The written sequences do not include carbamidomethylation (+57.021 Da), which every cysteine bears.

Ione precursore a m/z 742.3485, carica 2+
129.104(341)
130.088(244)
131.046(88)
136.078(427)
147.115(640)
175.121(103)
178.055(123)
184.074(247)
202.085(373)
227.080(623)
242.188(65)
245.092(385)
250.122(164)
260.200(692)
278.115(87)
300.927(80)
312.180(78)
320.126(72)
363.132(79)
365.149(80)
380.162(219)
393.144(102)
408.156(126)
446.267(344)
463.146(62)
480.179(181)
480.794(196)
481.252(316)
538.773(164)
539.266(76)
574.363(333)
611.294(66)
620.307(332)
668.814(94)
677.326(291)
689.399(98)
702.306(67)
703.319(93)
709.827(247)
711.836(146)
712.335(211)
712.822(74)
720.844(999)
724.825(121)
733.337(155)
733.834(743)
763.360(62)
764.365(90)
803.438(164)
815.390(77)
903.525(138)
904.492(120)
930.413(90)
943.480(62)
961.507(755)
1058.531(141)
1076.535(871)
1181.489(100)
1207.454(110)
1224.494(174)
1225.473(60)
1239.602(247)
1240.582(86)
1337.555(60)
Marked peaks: 147.12 -> y1, 260.20 -> y2, 446.27 -> y4, 574.36 -> y5, 689.40 -> y6, 803.44 -> y7, 904.49 -> y8, 961.51 -> y9, 481.25 -> y9++, 1076.54 -> y10, 538.77 -> y10++, 1239.60 -> y11, 620.31 -> y11++, 677.33 -> y12++, 131.05 -> b1, 245.09 -> b2, 408.16 -> b3, 1224.49 -> b11, 129.10 -> y1-H2O, 130.09 -> y1-NH3, 242.19 -> y2-H2O, 1058.53 -> y10-H2O, 611.29 -> y11-H2O++, 668.81 -> y12-NH3++, 227.08 -> b2-H2O, 1207.45 -> b11-NH3, 380.16 -> a3, 733.34 -> precursor-H2O++, 733.83 -> precursor-NH3++, 250.12 -> internal NY-CO, 278.12 -> internal NY, 393.14 -> internal NYD, 136.08 -> immonium Y
Call: (+43.01)-SNYDGTNDKGEIK
Probability correct: 0.90
Next best: none
Modified residues: carbamylation on the N-terminus
Precursor error: +16.0 ppm
Explained intensity: 68%
Backbone bonds with an ion: 11 of 12
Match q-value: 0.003
Organism: Carnobacterium maltaromaticum
Neutral mass: 1482.682 Da
Residues the ladder does not order: G10-E11

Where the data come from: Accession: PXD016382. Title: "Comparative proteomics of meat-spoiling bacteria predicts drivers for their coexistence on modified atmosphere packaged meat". Sample conditions: material: bacterial cells; medium: meat simulation medium; time: exponential growth phase. Digestion of the proteins employed trypsin. Fragment spectra were generated by HCD and measured on Q Exactive HF-X.